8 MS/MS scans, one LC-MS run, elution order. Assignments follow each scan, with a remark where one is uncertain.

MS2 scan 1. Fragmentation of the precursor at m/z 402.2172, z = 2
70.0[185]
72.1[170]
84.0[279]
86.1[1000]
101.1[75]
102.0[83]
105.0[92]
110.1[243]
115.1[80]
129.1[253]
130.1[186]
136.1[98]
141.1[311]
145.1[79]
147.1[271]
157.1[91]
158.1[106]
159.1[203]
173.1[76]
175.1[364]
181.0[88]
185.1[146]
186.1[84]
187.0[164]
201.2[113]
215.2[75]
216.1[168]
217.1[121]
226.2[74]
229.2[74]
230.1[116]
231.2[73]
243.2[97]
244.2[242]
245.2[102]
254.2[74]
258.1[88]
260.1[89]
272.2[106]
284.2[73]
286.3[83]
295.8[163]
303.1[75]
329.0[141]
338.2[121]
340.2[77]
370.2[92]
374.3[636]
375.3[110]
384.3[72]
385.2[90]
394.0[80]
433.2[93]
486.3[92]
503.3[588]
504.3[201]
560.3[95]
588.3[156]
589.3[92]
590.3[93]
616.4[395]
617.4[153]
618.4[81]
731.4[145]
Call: DAGGGSVLK - 85%
Fragment assignments:
70.0[185] n/a
72.1[170] immonium V
84.0[279] n/a
86.1[1000] immonium L/I
101.1[75] n/a
102.0[83] n/a
105.0[92] n/a
110.1[243] n/a
115.1[80] n/a
129.1[253] n/a
130.1[186] n/a
136.1[98] n/a
141.1[311] n/a
145.1[79] n/a
147.1[271] y1
157.1[91] n/a
158.1[106] n/a
159.1[203] a2
173.1[76] n/a
175.1[364] n/a
181.0[88] n/a
185.1[146] n/a
186.1[84] n/a
187.0[164] b2
201.2[113] n/a
215.2[75] n/a
216.1[168] a3
217.1[121] n/a
226.2[74] b3-H2O
229.2[74] n/a
230.1[116] n/a
231.2[73] n/a
243.2[97] y2-NH3 or y5-H2O++
244.2[242] b3
245.2[102] n/a
254.2[74] n/a
258.1[88] n/a
260.1[89] y2
272.2[106] n/a
284.2[73] n/a
286.3[83] n/a
295.8[163] n/a
303.1[75] n/a
329.0[141] n/a
338.2[121] n/a
340.2[77] b5-H2O
370.2[92] n/a
374.3[636] n/a
375.3[110] n/a
384.3[72] n/a
385.2[90] n/a
394.0[80] n/a
433.2[93] n/a
486.3[92] y5-NH3
503.3[588] y5
504.3[201] y5 isotope
560.3[95] y6
588.3[156] n/a
589.3[92] n/a
590.3[93] n/a
616.4[395] n/a
617.4[153] y7
618.4[81] y7 isotope
731.4[145] n/a

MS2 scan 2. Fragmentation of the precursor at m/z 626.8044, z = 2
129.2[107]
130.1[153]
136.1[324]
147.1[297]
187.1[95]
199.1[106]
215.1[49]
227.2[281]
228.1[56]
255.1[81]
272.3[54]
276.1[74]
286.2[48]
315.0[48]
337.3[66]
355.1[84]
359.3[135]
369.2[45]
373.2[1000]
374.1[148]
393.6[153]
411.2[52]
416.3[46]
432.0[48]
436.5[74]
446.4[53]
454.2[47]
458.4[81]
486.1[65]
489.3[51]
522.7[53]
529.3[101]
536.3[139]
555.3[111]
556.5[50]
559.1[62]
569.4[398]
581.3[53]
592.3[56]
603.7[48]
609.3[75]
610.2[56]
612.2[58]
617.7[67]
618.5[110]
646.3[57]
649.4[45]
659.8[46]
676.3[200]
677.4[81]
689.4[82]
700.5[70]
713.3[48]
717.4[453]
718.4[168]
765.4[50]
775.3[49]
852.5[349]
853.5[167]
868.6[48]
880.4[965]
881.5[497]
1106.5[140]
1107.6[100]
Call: DRLTC(cam)AYPEK - 99%
Fragment assignments:
129.2[107] y1-H2O
130.1[153] y1-NH3
136.1[324] immonium Y
147.1[297] y1
187.1[95] n/a
199.1[106] n/a
215.1[49] n/a
227.2[281] n/a
228.1[56] n/a
255.1[81] b2-NH3
272.3[54] b2
276.1[74] y2
286.2[48] n/a
315.0[48] n/a
337.3[66] n/a
355.1[84] n/a
359.3[135] b6++
369.2[45] n/a
373.2[1000] y3
374.1[148] y3 isotope
393.6[153] n/a
411.2[52] n/a
416.3[46] n/a
432.0[48] n/a
436.5[74] n/a
446.4[53] n/a
454.2[47] n/a
458.4[81] a4
486.1[65] n/a
489.3[51] n/a
522.7[53] n/a
529.3[101] n/a
536.3[139] y4
555.3[111] n/a
556.5[50] n/a
559.1[62] n/a
569.4[398] y9++
581.3[53] n/a
592.3[56] n/a
603.7[48] n/a
609.3[75] n/a
610.2[56] n/a
612.2[58] n/a
617.7[67] n/a
618.5[110] n/a
646.3[57] b5
649.4[45] n/a
659.8[46] n/a
676.3[200] n/a
677.4[81] n/a
689.4[82] n/a
700.5[70] n/a
713.3[48] n/a
717.4[453] b6
718.4[168] b6 isotope
765.4[50] n/a
775.3[49] n/a
852.5[349] a7
853.5[167] n/a
868.6[48] n/a
880.4[965] b7
881.5[497] b7 isotope
1106.5[140] b9
1107.6[100] b9 isotope

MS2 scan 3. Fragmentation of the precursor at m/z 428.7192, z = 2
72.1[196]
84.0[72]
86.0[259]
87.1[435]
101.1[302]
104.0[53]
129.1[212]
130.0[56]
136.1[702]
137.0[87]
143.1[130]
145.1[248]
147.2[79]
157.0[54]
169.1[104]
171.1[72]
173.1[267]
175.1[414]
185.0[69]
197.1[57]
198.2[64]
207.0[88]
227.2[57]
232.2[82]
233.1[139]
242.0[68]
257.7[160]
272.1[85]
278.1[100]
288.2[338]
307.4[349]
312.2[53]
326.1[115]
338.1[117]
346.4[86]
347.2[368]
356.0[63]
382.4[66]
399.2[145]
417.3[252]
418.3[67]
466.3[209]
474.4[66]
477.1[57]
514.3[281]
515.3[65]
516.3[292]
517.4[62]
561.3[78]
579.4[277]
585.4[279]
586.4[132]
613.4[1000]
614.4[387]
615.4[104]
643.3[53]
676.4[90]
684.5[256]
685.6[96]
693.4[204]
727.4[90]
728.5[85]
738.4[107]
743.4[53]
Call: unknown

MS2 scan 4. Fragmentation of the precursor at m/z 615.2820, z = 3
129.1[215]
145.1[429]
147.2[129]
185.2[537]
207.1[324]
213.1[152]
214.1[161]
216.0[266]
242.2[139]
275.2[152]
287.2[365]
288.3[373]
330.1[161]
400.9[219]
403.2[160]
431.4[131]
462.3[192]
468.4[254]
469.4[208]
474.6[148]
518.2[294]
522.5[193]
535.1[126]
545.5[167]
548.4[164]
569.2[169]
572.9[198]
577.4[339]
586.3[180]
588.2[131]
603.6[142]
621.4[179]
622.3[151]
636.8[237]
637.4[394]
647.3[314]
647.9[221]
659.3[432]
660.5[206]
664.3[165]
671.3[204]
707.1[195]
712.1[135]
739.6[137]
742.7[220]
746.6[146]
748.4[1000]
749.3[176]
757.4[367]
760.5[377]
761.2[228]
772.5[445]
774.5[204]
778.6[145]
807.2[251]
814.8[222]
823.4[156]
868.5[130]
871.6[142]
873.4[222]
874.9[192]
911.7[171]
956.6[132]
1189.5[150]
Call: none found

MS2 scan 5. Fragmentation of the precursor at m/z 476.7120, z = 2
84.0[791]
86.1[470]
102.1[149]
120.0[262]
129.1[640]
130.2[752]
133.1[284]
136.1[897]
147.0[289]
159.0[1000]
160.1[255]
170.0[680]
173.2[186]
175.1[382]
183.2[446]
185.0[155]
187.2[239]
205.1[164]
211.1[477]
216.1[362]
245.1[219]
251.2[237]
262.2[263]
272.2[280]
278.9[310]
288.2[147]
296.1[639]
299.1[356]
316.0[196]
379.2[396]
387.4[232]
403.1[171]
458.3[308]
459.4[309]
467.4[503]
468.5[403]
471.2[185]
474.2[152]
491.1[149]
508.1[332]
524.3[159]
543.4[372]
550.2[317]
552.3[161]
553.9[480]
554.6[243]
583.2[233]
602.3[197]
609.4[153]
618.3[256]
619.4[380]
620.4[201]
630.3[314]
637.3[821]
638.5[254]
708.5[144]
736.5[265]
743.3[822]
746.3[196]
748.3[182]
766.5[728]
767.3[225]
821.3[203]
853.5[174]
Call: WEEEGFR - 90%
Fragment assignments:
84.0[791] n/a
86.1[470] n/a
102.1[149] n/a
120.0[262] immonium F
129.1[640] n/a
130.2[752] n/a
133.1[284] n/a
136.1[897] n/a
147.0[289] n/a
159.0[1000] n/a
160.1[255] n/a
170.0[680] n/a
173.2[186] n/a
175.1[382] y1
183.2[446] n/a
185.0[155] n/a
187.2[239] n/a
205.1[164] n/a
211.1[477] n/a
216.1[362] n/a
245.1[219] n/a
251.2[237] n/a
262.2[263] n/a
272.2[280] n/a
278.9[310] n/a
288.2[147] a2
296.1[639] n/a
299.1[356] n/a
316.0[196] b2
379.2[396] y3
387.4[232] n/a
403.1[171] n/a
458.3[308] n/a
459.4[309] n/a
467.4[503] n/a
468.5[403] n/a
471.2[185] n/a
474.2[152] n/a
491.1[149] n/a
508.1[332] y4
524.3[159] n/a
543.4[372] n/a
550.2[317] n/a
552.3[161] n/a
553.9[480] n/a
554.6[243] n/a
583.2[233] n/a
602.3[197] n/a
609.4[153] n/a
618.3[256] n/a
619.4[380] n/a
620.4[201] n/a
630.3[314] n/a
637.3[821] y5
638.5[254] y5 isotope
708.5[144] n/a
736.5[265] n/a
743.3[822] n/a
746.3[196] n/a
748.3[182] y6-H2O
766.5[728] y6
767.3[225] y6 isotope
821.3[203] n/a
853.5[174] n/a

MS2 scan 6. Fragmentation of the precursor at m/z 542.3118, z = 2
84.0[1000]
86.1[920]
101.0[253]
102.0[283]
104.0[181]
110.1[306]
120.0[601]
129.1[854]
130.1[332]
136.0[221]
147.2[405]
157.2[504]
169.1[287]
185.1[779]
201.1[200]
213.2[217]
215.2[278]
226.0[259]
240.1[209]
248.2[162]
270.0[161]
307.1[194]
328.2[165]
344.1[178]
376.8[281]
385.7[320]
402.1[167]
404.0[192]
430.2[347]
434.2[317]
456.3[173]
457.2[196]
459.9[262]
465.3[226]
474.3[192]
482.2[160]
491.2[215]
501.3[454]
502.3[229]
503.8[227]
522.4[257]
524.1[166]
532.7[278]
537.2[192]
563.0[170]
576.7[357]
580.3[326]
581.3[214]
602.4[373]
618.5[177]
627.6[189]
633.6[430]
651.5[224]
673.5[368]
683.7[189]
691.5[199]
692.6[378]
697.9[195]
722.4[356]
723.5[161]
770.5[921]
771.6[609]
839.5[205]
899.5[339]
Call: ALEPATAAALR - 99%
Fragment assignments:
84.0[1000] n/a
86.1[920] immonium L/I
101.0[253] n/a
102.0[283] n/a
104.0[181] n/a
110.1[306] n/a
120.0[601] n/a
129.1[854] n/a
130.1[332] n/a
136.0[221] n/a
147.2[405] n/a
157.2[504] a2
169.1[287] n/a
185.1[779] b2
201.1[200] n/a
213.2[217] n/a
215.2[278] n/a
226.0[259] n/a
240.1[209] n/a
248.2[162] n/a
270.0[161] n/a
307.1[194] n/a
328.2[165] n/a
344.1[178] n/a
376.8[281] n/a
385.7[320] y8++
402.1[167] n/a
404.0[192] n/a
430.2[347] y4
434.2[317] n/a
456.3[173] n/a
457.2[196] n/a
459.9[262] n/a
465.3[226] n/a
474.3[192] n/a
482.2[160] b5
491.2[215] n/a
501.3[454] y5
502.3[229] n/a
503.8[227] n/a
522.4[257] n/a
524.1[166] n/a
532.7[278] n/a
537.2[192] n/a
563.0[170] n/a
576.7[357] n/a
580.3[326] n/a
581.3[214] n/a
602.4[373] y6
618.5[177] n/a
627.6[189] n/a
633.6[430] n/a
651.5[224] n/a
673.5[368] y7
683.7[189] n/a
691.5[199] n/a
692.6[378] n/a
697.9[195] n/a
722.4[356] n/a
723.5[161] n/a
770.5[921] y8
771.6[609] n/a
839.5[205] n/a
899.5[339] y9

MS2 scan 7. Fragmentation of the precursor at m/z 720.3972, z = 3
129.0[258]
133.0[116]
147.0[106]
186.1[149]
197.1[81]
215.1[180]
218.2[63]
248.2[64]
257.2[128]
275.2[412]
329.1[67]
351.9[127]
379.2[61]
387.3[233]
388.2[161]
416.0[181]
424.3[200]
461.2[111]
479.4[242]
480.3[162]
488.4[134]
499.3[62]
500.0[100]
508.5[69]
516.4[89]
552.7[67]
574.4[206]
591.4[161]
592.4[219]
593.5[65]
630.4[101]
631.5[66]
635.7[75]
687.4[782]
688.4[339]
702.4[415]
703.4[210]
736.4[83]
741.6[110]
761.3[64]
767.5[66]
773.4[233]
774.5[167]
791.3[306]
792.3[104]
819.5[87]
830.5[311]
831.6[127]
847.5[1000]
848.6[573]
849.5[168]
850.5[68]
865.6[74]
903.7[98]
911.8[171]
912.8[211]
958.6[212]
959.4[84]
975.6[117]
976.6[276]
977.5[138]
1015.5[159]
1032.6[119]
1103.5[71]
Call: IEQKTTLTASAGIAPNTMLAK - 75%
Fragment assignments:
129.0[258] y1-H2O
133.0[116] n/a
147.0[106] y1
186.1[149] n/a
197.1[81] n/a
215.1[180] a2
218.2[63] y2
248.2[64] n/a
257.2[128] n/a
275.2[412] n/a
329.1[67] n/a
351.9[127] n/a
379.2[61] n/a
387.3[233] n/a
388.2[161] n/a
416.0[181] n/a
424.3[200] n/a
461.2[111] n/a
479.4[242] n/a
480.3[162] n/a
488.4[134] n/a
499.3[62] b4
500.0[100] n/a
508.5[69] y10++
516.4[89] n/a
552.7[67] n/a
574.4[206] n/a
591.4[161] n/a
592.4[219] b12-H2O++
593.5[65] n/a
630.4[101] n/a
631.5[66] n/a
635.7[75] n/a
687.4[782] n/a
688.4[339] n/a
702.4[415] n/a
703.4[210] n/a
736.4[83] n/a
741.6[110] n/a
761.3[64] n/a
767.5[66] n/a
773.4[233] n/a
774.5[167] n/a
791.3[306] n/a
792.3[104] n/a
819.5[87] n/a
830.5[311] n/a
831.6[127] n/a
847.5[1000] n/a
848.6[573] n/a
849.5[168] n/a
850.5[68] n/a
865.6[74] n/a
903.7[98] n/a
911.8[171] n/a
912.8[211] n/a
958.6[212] y9
959.4[84] y9 isotope
975.6[117] n/a
976.6[276] n/a
977.5[138] n/a
1015.5[159] y10
1032.6[119] n/a
1103.5[71] n/a

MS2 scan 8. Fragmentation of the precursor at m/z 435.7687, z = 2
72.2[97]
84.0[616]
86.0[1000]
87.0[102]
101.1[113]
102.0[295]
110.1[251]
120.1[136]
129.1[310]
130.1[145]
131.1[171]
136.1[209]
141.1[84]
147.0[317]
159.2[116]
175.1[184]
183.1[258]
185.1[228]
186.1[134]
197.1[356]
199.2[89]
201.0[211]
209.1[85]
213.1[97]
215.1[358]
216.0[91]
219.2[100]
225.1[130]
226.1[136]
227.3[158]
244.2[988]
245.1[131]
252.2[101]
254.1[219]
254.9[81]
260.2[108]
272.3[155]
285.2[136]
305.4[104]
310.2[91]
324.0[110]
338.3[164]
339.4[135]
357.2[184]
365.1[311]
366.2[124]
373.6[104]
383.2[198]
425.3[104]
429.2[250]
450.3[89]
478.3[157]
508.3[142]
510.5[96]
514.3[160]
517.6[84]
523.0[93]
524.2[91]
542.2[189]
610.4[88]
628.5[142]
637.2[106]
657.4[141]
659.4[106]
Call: ELGTLIPK - 70%
Fragment assignments:
72.2[97] n/a
84.0[616] n/a
86.0[1000] immonium L/I
87.0[102] n/a
101.1[113] n/a
102.0[295] a1
110.1[251] n/a
120.1[136] n/a
129.1[310] y1-H2O
130.1[145] n/a
131.1[171] n/a
136.1[209] n/a
141.1[84] n/a
147.0[317] y1
159.2[116] n/a
175.1[184] n/a
183.1[258] n/a
185.1[228] n/a
186.1[134] n/a
197.1[356] n/a
199.2[89] n/a
201.0[211] n/a
209.1[85] n/a
213.1[97] n/a
215.1[358] a2
216.0[91] n/a
219.2[100] n/a
225.1[130] b2-H2O
226.1[136] n/a
227.3[158] n/a
244.2[988] y2
245.1[131] n/a
252.2[101] n/a
254.1[219] n/a
254.9[81] n/a
260.2[108] n/a
272.3[155] a3
285.2[136] n/a
305.4[104] n/a
310.2[91] n/a
324.0[110] n/a
338.3[164] n/a
339.4[135] n/a
357.2[184] y3
365.1[311] n/a
366.2[124] n/a
373.6[104] n/a
383.2[198] b4-H2O
425.3[104] n/a
429.2[250] n/a
450.3[89] n/a
478.3[157] n/a
508.3[142] n/a
510.5[96] n/a
514.3[160] b5
517.6[84] n/a
523.0[93] n/a
524.2[91] n/a
542.2[189] n/a
610.4[88] n/a
628.5[142] y6
637.2[106] n/a
657.4[141] n/a
659.4[106] n/a

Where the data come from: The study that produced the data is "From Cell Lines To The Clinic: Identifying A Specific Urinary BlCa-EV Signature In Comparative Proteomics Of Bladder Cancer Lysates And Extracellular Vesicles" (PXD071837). Sample origin: Homo sapiens. Digested with trypsin. MS2 spectra: HCD, acquired on Orbitrap Eclipse. Fragments were measured at unit resolution, so match them within 0.5 m/z.